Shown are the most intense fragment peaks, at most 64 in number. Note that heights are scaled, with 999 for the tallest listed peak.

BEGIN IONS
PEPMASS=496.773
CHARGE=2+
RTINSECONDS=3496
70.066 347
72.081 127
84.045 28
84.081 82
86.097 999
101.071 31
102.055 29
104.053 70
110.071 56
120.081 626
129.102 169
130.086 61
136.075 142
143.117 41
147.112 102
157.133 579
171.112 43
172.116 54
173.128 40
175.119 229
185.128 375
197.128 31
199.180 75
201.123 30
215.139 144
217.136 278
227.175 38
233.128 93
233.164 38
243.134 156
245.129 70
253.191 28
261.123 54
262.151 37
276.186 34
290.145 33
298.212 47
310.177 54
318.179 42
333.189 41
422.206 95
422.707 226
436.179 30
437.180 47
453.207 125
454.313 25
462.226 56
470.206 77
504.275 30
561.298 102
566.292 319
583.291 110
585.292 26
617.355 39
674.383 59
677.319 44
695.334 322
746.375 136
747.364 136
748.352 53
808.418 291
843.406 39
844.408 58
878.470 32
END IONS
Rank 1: ALLEIYDR
Reliability: confident
Next best: none
PTMs: none
Molecular formula: C45H73N11O14
Theoretical neutral mass: 991.5338 Da
Intensity explained: 50%
Bond coverage: 6 of 7
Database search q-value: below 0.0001
Neutral mass: 991.531 Da
Peak annotations:
E-18 immonium 84.045
L/I immonium 86.097
E immonium 102.055
Y immonium 136.075
a2 157.133
y1 175.119
b2 185.128
int LL-28 199.180
int LE-28 215.139
int LL 227.175
int LE 243.134
y2 290.145
b3 298.212
y3-17 436.179
y3 453.207
y4 566.292
y5-18 677.319
y5 695.334
y6 808.418

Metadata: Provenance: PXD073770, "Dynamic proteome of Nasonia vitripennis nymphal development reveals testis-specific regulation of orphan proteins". Derived from Nasonia vitripennis. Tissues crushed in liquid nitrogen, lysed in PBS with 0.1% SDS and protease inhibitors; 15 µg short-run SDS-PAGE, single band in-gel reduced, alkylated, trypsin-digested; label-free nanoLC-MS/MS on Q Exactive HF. The sample was digested using trypsin. These spectra were measured on Q Exactive HF.